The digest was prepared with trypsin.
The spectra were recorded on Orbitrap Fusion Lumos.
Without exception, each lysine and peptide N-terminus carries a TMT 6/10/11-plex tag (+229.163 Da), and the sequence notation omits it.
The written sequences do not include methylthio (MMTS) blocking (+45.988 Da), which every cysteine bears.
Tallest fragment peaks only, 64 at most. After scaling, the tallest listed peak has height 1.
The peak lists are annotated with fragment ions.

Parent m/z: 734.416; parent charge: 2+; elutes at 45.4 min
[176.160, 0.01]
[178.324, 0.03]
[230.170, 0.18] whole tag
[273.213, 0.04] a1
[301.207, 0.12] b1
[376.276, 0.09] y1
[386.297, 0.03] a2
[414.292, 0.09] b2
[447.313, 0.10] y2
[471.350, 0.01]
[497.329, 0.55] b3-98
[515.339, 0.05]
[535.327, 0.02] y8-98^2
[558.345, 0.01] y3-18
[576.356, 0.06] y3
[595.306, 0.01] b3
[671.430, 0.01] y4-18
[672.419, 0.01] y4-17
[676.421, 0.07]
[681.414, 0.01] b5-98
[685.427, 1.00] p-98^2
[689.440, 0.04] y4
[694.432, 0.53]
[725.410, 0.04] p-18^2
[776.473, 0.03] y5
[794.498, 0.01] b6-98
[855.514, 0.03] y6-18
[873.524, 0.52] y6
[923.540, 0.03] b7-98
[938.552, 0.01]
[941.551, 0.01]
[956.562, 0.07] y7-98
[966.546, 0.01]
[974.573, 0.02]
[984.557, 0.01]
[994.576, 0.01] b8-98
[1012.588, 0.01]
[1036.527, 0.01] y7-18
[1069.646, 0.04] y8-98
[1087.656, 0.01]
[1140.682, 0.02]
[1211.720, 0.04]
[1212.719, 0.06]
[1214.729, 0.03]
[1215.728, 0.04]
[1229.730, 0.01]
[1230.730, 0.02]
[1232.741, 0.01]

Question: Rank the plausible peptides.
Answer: ALT[Phospho]PSIEAK
Confidence: 99%

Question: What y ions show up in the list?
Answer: y1, y2, y3, y4, y5 and y6.